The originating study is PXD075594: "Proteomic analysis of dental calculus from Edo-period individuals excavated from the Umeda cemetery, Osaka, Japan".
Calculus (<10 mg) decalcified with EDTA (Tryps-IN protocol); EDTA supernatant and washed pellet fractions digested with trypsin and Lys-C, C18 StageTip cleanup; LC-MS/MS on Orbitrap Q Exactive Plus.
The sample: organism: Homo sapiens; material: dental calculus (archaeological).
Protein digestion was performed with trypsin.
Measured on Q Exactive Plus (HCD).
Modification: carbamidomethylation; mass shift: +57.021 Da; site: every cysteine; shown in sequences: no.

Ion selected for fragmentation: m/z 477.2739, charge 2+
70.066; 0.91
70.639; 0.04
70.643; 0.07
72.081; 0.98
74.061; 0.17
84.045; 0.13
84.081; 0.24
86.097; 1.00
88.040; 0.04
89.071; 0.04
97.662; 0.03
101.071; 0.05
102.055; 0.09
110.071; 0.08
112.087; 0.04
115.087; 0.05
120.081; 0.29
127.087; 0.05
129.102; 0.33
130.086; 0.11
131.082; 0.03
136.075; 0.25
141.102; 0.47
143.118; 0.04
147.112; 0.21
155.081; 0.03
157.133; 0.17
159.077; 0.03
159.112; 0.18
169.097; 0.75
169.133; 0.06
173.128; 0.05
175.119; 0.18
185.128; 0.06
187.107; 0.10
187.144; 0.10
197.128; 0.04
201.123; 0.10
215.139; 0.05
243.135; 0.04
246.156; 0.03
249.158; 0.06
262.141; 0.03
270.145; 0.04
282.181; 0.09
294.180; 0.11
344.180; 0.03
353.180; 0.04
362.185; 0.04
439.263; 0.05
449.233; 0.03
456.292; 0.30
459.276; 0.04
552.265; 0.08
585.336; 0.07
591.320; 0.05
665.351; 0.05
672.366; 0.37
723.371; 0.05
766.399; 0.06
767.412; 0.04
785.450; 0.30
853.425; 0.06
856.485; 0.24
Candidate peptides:
  PAISEPLAR | 99%
Modifications: none
Molecular formula: C42H72N12O13
Calculated monoisotopic mass: 952.5342 Da
Error: -1.0 ppm
Intensity explained: 54%
Bonds covered: 7 of 8
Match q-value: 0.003
Precursor neutral mass: 952.533 Da
Fragment ions:
70.066	immonium P
84.045	immonium E-H2O
86.097	immonium L/I
102.055	immonium E
112.087	immonium R-NH3
141.102	a2
157.133	int. AI-CO
169.097	b2
173.128	int. IS-CO
175.119	y1
185.128	int. AI
201.123	int. IS
246.156	y2
282.181	b3
439.263	y4-NH3
456.292	y4
585.336	y5
672.366	y6
785.450	y7
856.485	y8